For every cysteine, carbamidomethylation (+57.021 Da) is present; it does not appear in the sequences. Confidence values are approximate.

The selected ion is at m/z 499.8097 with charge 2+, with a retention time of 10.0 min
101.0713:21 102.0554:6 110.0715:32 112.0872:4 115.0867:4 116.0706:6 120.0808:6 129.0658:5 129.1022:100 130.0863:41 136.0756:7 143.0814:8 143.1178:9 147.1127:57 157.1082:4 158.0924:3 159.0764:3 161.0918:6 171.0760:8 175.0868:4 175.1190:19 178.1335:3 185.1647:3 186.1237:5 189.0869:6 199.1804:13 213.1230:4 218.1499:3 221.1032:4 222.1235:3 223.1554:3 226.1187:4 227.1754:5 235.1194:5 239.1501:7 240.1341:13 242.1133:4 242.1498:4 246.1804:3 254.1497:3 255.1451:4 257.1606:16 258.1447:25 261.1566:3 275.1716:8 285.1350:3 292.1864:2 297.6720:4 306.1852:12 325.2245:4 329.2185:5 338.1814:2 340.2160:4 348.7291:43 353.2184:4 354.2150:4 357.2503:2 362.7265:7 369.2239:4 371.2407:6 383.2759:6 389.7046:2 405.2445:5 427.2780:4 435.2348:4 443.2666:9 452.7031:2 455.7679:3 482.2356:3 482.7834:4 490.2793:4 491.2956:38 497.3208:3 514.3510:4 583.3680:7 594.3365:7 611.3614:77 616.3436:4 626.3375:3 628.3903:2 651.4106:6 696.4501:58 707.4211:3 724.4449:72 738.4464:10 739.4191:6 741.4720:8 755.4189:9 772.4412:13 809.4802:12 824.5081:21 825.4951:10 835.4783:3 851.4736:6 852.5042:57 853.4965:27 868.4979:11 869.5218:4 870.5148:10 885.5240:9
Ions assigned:
101.0713 → immonium Q
112.0872 → immonium R-NH3
129.1022 → y1-H2O+
130.0863 → y1-NH3+
147.1127 → y1+
199.1804 → a2+
227.1754 → b2+
242.1498 → int LQ
257.1606 → y2-H2O+
258.1447 → y2-NH3+
275.1716 → y2+
297.6720 → b5-NH3++
306.1852 → b5++
354.2150 → b6-NH3++
362.7265 → b6++
383.2759 → b3+
443.2666 → y7++
491.2956 → parent-NH3++
497.3208 → b4+
583.3680 → a5+
594.3365 → b5-NH3+
611.3614 → b5+
616.3436 → y5+
696.4501 → a6+
707.4211 → b6-NH3+
724.4449 → b6+
755.4189 → y6-NH3+
772.4412 → y6+
824.5081 → a7+
835.4783 → b7-NH3+
852.5042 → b7+
868.4979 → y7-NH3+
885.5240 → y7+
Matches:
1. ILRNNLQK (0.99)
PTMs: none
Elemental formula: C43H79N15O12
Monoisotopic mass: 997.6033 Da
Mass error: +1.6 ppm
Explained intensity: 63%
Backbone bonds with an ion: 7 of 7
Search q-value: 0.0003
Species: Homo sapiens
Stretches of unproven order: none

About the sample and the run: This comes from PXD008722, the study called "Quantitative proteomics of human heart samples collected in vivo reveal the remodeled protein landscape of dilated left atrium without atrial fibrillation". The sample was prepared from Homo sapiens. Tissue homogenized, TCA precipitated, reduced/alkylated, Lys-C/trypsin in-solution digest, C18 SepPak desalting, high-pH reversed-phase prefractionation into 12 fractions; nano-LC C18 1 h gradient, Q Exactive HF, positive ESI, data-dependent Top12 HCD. Sample details: material: right atrium biopsy; clinical group: mitral valve regurgitation; fraction: 10. Cleaved with trypsin. The data were collected using HCD fragmentation.